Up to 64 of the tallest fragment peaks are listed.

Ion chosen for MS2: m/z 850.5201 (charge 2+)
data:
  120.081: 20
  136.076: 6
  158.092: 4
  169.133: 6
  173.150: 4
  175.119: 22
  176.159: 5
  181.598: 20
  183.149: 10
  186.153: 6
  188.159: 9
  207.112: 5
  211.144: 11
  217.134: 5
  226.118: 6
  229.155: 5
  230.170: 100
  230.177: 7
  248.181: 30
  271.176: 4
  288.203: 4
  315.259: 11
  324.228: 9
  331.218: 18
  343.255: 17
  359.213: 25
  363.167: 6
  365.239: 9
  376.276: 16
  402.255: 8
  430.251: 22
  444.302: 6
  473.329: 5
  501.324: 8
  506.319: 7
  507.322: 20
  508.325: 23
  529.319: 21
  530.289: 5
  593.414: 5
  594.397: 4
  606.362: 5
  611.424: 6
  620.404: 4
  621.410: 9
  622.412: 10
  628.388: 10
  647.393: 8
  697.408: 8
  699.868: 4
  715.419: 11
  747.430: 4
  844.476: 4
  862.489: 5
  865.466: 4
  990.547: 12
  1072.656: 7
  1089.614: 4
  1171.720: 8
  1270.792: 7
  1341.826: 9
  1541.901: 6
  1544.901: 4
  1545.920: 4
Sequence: [+229.1629]-EAVVSFQVPLILR (confident, 99%)
Modified residues: a TMT 6/10/11-plex tag on the N-terminus
Calculated monoisotopic mass: 1699.0235 Da
Error: +1.2 ppm
Bond coverage: 10 of 12
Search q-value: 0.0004
Protein: SID1 transmembrane family member 2 (Sidt2, D3ZEH5)
Location: 88-100
Precursor neutral mass: 1699.026 Da
Stretches of unproven order: P9-I11
Fragment ions: y1 +R = 175.119 | y2 +L = 288.203 | y5 +PLI = 611.424 | y9 = 1072.656 | y10 +V = 1171.720 | y11 +V = 1270.792 | y12 +A = 1341.826 | b1 +[+229.1629]-E = 359.213 | b2 +A = 430.251 | b3 +V = 529.319 | b4 +V = 628.388 | b5 +S = 715.419 | b6 +F = 862.489 | b7 +Q = 990.547 | b8 +V = 1089.614 | y1-17 = 158.092 | y2-17 = 271.176 | y5-17 = 594.397 | b5-18 = 697.408 | b6-18 = 844.476 | a1 = 331.218 | a2 = 402.255 | a3 = 501.324 | int(PLI) = 324.228 | int(SFQ) = 363.167 | immonium F = 120.081 | cleaved tag = 230.170

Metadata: Source organism: Rattus norvegicus. Sample details: material: whole brain. For digestion, trypsin was used. MS2 spectra: HCD, acquired on Orbitrap Fusion.